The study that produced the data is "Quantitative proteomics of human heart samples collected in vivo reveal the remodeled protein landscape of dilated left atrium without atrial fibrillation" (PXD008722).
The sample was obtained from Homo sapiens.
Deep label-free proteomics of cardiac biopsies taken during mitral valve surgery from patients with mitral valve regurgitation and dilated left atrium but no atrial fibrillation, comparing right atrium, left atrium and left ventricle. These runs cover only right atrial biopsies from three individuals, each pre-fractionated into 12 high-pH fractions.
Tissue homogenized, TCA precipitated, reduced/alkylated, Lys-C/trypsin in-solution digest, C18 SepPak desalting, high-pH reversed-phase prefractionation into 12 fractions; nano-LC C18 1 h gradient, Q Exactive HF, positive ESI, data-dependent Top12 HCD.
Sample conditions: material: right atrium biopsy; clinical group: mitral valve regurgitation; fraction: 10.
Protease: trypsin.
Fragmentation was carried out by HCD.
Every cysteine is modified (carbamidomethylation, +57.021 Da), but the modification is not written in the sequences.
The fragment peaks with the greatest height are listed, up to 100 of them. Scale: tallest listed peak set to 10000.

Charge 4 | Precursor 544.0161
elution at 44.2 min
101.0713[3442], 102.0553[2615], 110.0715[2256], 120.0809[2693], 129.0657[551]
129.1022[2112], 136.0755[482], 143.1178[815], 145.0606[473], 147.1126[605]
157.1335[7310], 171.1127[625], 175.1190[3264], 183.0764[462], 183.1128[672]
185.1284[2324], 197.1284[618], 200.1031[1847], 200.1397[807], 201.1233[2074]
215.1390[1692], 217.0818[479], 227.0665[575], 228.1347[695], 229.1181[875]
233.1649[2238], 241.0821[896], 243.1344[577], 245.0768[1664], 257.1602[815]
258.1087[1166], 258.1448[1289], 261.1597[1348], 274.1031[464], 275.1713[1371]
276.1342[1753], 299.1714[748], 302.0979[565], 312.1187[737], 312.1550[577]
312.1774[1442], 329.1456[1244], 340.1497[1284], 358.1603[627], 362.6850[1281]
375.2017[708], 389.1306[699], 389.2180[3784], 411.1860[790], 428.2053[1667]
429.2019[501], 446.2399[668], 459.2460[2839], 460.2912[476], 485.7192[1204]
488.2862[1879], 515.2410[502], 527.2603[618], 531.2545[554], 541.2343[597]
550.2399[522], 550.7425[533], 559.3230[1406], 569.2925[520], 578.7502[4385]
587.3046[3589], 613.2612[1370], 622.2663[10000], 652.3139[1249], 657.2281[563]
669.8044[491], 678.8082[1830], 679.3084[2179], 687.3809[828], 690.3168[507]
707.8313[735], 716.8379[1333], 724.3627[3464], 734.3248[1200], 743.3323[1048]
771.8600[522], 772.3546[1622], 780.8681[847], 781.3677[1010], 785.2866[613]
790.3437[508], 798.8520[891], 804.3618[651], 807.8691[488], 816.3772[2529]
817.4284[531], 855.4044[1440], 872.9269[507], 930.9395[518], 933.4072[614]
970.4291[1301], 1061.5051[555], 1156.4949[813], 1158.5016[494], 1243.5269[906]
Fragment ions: y1 = 175.1190, y2 = 312.1774, y3 = 459.2460, y4 = 587.3046, y5 = 724.3627, y5^2+ = 362.6850, y6 = 855.4044, y6^2+ = 428.2053, y7 = 970.4291, y7^2+ = 485.7192, y8^2+ = 550.2399, y9 = 1156.4949, y9^2+ = 578.7502, y10 = 1243.5269, y10^2+ = 622.2663, y11^2+ = 678.8082, y12^2+ = 743.3323, b2 = 261.1597, b3 = 389.2180, b4 = 488.2862, b5 = 559.3230, b6 = 687.3809, b16^2+ = 930.9395, y4-18 = 569.2925, y8-18^2+ = 541.2343, y10-18^2+ = 613.2612, y11-18^2+ = 669.8044, y12-18^2+ = 734.3248, y13-17^2+ = 798.8520, a2 = 233.1649, a4 = 460.2912, internal VA-28 = 143.1178, internal SG = 145.0606, internal VA = 171.1127, internal LS-18 = 183.1128, internal AQ = 200.1031, internal QV-28 = 200.1397, internal LS = 201.1233, internal EL-28 = 215.1390, internal ED-28 = 217.0818, internal ED-18 = 227.0665, internal QV = 228.1347, internal EL = 243.1344, internal ED = 245.0768, internal QE = 258.1087, internal LSG = 258.1448, internal SGE = 274.1031, internal FQ = 276.1342, internal QVA = 299.1714, internal GED = 302.0979, internal AQE = 329.1456, internal FQV = 375.2017, internal SGED = 389.1306, internal FQVA = 446.2399, Imm-Q = 101.0713, Imm-E = 102.0553, Imm-H = 110.0715, Imm-F = 120.0809, y8^2+ M+1 = 550.7425, y11^2+ M+1 = 679.3084
Possible peptides:
1. IFQVAQELSGEDMHQFHR isolated at M+1: high, 90%
Calculated monoisotopic mass: 2171.0218 Da; Bonds covered: 16 of 17; Neutral mass: 2172.035 Da (M+1 peak); Order not fixed by the main ion series: I1-F2